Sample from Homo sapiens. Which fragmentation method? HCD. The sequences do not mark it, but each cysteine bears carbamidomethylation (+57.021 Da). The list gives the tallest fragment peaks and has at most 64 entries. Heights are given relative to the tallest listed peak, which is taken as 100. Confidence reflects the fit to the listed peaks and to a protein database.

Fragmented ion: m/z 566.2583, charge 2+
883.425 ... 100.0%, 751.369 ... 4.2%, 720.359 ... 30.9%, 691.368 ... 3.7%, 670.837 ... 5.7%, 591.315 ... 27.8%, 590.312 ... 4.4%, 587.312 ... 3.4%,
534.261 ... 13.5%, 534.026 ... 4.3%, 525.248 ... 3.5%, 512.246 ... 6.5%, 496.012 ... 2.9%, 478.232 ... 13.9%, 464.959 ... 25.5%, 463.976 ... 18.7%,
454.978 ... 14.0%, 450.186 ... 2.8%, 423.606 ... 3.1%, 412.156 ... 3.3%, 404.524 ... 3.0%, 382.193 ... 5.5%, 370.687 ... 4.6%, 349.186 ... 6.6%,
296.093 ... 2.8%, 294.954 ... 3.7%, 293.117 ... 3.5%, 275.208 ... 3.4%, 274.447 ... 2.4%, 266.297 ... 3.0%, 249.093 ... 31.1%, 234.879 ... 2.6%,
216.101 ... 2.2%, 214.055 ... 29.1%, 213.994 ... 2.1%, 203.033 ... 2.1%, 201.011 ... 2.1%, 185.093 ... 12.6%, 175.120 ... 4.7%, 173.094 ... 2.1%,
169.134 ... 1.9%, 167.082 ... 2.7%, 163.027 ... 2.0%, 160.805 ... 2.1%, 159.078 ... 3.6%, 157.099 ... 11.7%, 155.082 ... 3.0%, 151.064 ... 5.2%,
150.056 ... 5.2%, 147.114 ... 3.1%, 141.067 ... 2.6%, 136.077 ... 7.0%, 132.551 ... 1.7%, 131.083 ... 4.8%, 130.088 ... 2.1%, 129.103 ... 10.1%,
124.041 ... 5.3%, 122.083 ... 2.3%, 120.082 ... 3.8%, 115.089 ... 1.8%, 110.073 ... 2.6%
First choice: TM[Oxidation]YELESSR
How sure: 99%
Molecular formula: C46H74N12O19S
Error: +9.4 ppm
Matched intensity: 50%
Bonds covered: 6 of 8
Precursor neutral mass: 1130.502 Da
Annotation: imm(Y) 136.077, y1 175.120, b2-CH4SO 185.093, b2 249.093, internal YE 293.117, y3 349.186, b3 412.156, y4 478.232, precursor-CH4SO++ 534.261, y5 591.315, y6 720.359, y7 883.425